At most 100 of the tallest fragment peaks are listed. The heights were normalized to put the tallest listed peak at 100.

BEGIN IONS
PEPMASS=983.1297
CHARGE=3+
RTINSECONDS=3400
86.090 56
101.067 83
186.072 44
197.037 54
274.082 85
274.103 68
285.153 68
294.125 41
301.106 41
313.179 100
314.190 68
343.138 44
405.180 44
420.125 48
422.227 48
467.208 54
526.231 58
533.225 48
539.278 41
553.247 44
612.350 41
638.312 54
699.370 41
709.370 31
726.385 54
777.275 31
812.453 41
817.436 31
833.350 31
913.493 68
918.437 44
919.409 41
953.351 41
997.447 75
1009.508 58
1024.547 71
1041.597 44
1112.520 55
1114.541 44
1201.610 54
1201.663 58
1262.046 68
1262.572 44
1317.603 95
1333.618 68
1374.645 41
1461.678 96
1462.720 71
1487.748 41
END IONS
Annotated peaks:
285.153 → internal-IGN
612.350 → y5
699.370 → y6
726.385 → b7
812.453 → y7
913.493 → y8
997.447 → y16(2+)
1024.547 → y9-NH3
1114.541 → b10
1201.610 → y10
1461.678 → y12
Sequences that fit:
1. IAQIGNEIDC[Carbamidomethyl]C[Carbamidomethyl]IVEMC[Carbamidomethyl]QTLSHSLQK, probability 0.90
Modified residues: carbamidomethylation on C10, carbamidomethylation on C11 and carbamidomethylation on C16
Theoretical neutral mass: 2946.3708 Da
Error: -1.2 ppm
Share of listed intensity explained: 25%
Backbone bonds with an ion: 9 of 24
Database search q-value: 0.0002
Organism: Helicobacter pylori
Neutral mass: 2946.367 Da
Order not shown by the fragments: I1-E7, I8-D9, C11-V13, E14-M15, C16-Q17, H21-K25

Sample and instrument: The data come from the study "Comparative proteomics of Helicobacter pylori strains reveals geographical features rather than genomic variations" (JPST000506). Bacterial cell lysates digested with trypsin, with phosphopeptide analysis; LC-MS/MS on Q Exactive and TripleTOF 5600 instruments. Recorded for this sample: organism: Helicobacter pylori. Enzyme used for proteolysis: trypsin.